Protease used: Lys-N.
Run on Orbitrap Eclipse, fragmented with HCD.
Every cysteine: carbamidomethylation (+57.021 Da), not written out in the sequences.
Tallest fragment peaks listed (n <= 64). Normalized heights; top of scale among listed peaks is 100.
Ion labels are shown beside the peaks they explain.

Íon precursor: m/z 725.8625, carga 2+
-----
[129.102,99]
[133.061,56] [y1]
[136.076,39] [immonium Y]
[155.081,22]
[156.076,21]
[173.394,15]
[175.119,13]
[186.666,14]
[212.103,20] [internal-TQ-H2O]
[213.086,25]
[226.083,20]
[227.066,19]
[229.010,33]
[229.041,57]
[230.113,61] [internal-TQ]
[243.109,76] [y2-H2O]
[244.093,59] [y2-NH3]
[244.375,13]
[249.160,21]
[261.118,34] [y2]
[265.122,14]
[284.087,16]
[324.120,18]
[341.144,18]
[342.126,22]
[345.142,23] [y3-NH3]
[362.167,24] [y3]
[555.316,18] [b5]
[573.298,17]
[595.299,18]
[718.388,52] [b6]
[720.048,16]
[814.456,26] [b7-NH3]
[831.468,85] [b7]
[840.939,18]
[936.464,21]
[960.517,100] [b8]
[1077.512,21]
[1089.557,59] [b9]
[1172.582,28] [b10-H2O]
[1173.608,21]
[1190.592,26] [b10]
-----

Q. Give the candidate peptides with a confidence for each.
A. KAVQQYLEETQN
Probability correct: 99%

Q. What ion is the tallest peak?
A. The annotation at m/z 960.517 is b8, which stands for the first 8 residues (KAVQQYLE), charge 1+.

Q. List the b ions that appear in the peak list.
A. b5, b6, b7, b8, b9 and b10.

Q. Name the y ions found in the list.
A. y1, y2 and y3.

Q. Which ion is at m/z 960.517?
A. Ion: b8. m/z: 960.517. Corresponds to the first 8 residues (KAVQQYLE), charge 1+.